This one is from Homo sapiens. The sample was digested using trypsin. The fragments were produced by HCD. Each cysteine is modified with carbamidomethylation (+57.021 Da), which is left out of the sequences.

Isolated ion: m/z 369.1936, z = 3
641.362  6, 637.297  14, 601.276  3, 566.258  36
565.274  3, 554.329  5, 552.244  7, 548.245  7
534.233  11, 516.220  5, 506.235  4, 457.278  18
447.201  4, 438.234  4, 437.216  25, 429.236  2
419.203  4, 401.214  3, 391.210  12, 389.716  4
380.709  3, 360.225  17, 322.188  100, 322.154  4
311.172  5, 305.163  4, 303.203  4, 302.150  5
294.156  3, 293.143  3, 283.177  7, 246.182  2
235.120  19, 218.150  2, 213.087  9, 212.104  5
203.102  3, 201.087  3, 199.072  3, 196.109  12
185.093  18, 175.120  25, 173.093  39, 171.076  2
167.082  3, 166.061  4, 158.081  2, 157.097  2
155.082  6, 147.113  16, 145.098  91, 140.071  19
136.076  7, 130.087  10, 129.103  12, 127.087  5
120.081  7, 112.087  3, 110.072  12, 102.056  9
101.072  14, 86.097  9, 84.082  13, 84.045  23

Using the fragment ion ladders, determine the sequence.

Taking the precursor at m/z 369.1936 with its charge of 3+, we get a neutral mass of 1104.559 Da.

In the y series, reading runs from the C-terminus and begins at water plus a proton (19.018):
y1 147.113: +128.095 = K
y2 246.182: +99.069 = V
y3 303.203: +57.021 = G
y4 360.225: +57.022 = G
y5 457.278: +97.053 = P
y6 554.329: +97.051 = P
y7 641.362: +87.033 = S
Beyond the last y ion, up to the whole peptide (MH+): 464.20 = a stretch that the mass alone does not identify

That gives (464.20 Da)SPPGGVK; these steps do not settle the rest.

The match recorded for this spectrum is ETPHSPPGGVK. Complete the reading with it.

- ETPH: calculated 464.202, observed 464.20
Its calculated mass is 1104.556 Da, and the precursor gives 1104.559.

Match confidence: firm, 99%
Ion assignments: {"E-H2O immonium": 84.045, "K-NH3 immonium": 84.082, "a1": 102.056, "H immonium": 110.072, "y1-H2O": 129.103, "y1-NH3": 130.087, "y1": 147.113, "a2": 203.102, "b2-H2O": 213.087, "y2": 246.182, "y3": 303.203, "y4": 360.225, "y8-H2O^2": 380.709, "y8^2": 389.716, "y9-H2O^2": 429.236, "b4-H2O": 447.201, "y5": 457.278, "b5-H2O": 534.233, "b5": 552.244, "y6": 554.329, "y7": 641.362}